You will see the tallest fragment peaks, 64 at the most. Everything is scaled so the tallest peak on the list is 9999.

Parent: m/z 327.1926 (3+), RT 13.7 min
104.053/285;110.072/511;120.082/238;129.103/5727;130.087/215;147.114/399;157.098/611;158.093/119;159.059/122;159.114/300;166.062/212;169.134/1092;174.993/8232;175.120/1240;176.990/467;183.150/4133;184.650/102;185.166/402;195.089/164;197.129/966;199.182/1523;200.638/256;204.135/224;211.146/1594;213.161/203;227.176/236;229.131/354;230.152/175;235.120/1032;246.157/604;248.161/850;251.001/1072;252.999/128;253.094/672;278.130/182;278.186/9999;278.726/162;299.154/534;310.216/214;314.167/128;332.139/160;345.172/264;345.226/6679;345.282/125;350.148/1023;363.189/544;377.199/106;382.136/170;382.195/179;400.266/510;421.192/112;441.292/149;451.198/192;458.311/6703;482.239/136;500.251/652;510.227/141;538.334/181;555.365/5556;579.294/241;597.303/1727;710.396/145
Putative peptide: GVILPHDTK
Est. probability: 0.99
Modified residues: none
Intensity explained: 17%
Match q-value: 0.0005
Protein match: Mitochondrial inner membrane i-AAA protease supercomplex subunit MGR1 (MGR1, P25573)
Measured neutral mass: 978.556 Da
Matched peaks:
104.053/285 = n/a;110.072/511 = immonium H;120.082/238 = n/a;129.103/5727 = a2;130.087/215 = y1-NH3;147.114/399 = y1;157.098/611 = b2;158.093/119 = n/a;159.059/122 = n/a;159.114/300 = n/a;166.062/212 = n/a;169.134/1092 = n/a;174.993/8232 = n/a;175.120/1240 = n/a;176.990/467 = n/a;183.150/4133 = n/a;184.650/102 = n/a;185.166/402 = n/a;195.089/164 = n/a;197.129/966 = n/a;199.182/1523 = n/a;200.638/256 = n/a;204.135/224 = n/a;211.146/1594 = n/a;213.161/203 = n/a;227.176/236 = n/a;229.131/354 = n/a;230.152/175 = y2-H2O;235.120/1032 = n/a;246.157/604 = n/a;248.161/850 = y2;251.001/1072 = n/a;252.999/128 = n/a;253.094/672 = n/a;278.130/182 = n/a;278.186/9999 = n/a;278.726/162 = n/a;299.154/534 = y5++;310.216/214 = n/a;314.167/128 = n/a;332.139/160 = n/a;345.172/264 = n/a;345.226/6679 = n/a;345.282/125 = n/a;350.148/1023 = n/a;363.189/544 = y3;377.199/106 = n/a;382.136/170 = n/a;382.195/179 = n/a;400.266/510 = n/a;421.192/112 = n/a;441.292/149 = n/a;451.198/192 = n/a;458.311/6703 = n/a;482.239/136 = y4-H2O;500.251/652 = y4;510.227/141 = n/a;538.334/181 = n/a;555.365/5556 = n/a;579.294/241 = y5-H2O;597.303/1727 = y5;710.396/145 = y6

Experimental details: Sample origin: Saccharomyces cerevisiae. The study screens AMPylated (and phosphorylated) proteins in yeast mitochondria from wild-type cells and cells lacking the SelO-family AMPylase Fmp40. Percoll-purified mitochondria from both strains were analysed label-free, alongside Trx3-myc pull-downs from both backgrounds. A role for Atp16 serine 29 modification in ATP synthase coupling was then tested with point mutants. Sample conditions: material: mitochondria; genotype: fmp40 deletion; method: Orbitrap Exploris 480, DDA positive mode. The proteins underwent trypsin digestion. Fragmentation type: HCD.